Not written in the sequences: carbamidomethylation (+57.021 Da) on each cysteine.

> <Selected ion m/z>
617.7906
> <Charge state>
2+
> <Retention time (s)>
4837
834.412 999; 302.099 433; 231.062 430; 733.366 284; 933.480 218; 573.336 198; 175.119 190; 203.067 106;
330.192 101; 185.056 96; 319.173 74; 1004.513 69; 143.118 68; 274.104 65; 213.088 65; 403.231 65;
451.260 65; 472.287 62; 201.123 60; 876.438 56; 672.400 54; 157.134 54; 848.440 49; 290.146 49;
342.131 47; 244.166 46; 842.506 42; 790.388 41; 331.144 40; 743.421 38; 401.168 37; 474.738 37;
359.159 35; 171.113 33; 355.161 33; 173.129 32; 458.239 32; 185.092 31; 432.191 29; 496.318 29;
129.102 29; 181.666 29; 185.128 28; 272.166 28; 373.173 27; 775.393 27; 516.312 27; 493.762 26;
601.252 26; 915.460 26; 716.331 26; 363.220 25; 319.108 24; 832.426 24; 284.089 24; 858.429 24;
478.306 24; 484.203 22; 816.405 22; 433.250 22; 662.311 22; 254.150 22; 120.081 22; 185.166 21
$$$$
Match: DDAVTCGLIDR
Probability correct: 99%
Could also be: none in contention
Modified residues: only the fixed ones
Elemental formula: C49H83N15O20S
Bonds covered: 9 of 10
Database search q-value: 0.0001
Organism: Mycobacterium tuberculosis
Annotated peaks: 143.118 int(AV-CO) | 171.113 int(AV) | 173.129 int(VT-CO) | 175.119 y1 | 201.123 int(VT) | 203.067 a2 | 231.062 b2 | 274.104 a3 | 284.089 b3-H2O | 290.146 y2 | 302.099 b3 | 319.108 int(TCG) | 331.144 int(CGL) | 373.173 a4 | 401.168 b4 | 403.231 y3 | 432.191 int(AVTC) | 458.239 y8-H2O++ | 484.203 b5-H2O | 493.762 y9-H2O++ | 516.312 y4 | 573.336 y5 | 716.331 y6-NH3 | 733.366 y6 | 816.405 y7-H2O | 834.412 y7 | 933.480 y8 | 1004.513 y9

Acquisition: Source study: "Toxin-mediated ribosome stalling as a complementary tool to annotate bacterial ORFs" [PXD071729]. The sample was obtained from Mycobacterium tuberculosis H37Rv. Digestion enzyme: trypsin. For these measurements the instrument was Orbitrap Eclipse.